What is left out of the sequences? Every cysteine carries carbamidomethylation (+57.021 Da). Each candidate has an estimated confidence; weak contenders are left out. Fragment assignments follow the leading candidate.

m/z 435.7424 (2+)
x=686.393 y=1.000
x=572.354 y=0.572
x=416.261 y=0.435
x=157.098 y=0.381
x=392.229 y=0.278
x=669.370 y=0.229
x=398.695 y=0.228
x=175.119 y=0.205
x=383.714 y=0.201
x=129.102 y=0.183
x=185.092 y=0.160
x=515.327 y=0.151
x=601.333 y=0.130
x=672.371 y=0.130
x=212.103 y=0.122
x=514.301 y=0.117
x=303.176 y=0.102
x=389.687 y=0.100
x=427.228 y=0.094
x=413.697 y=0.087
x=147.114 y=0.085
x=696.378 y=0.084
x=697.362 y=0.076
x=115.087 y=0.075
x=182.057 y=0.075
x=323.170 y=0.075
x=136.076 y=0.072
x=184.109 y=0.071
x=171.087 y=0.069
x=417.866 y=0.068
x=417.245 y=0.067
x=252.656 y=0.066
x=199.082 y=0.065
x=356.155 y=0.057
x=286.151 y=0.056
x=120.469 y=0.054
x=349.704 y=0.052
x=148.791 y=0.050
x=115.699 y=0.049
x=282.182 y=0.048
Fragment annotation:
a2 157.098
y1 175.119
internal PN-CO 184.109
b2 185.092
internal PN 212.103
y2-NH3 286.151
y2 303.176
b4 356.155
y7-NH3^2 383.714
y7^2 392.229
y3 416.261
precursor-NH3^2 427.228
y4 515.327
y5 572.354
y6-NH3 669.370
y6 686.393
b7 696.378
Best hit: SPNGVIQR (prob. 99%)
Mods: none
Calculated mass: 869.4719 Da
Share of listed intensity explained: 68%
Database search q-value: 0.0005
Protein match: Small ribosomal subunit protein bS1m (MRP51, Q02950)
Protein positions: 217-224
Species: Saccharomyces cerevisiae

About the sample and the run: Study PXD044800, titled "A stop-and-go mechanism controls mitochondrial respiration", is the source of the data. Species sampled: Saccharomyces cerevisiae. Conditions of this sample: material: mitochondria. Protease: trypsin. Acquisition was done on Orbitrap Exploris 480.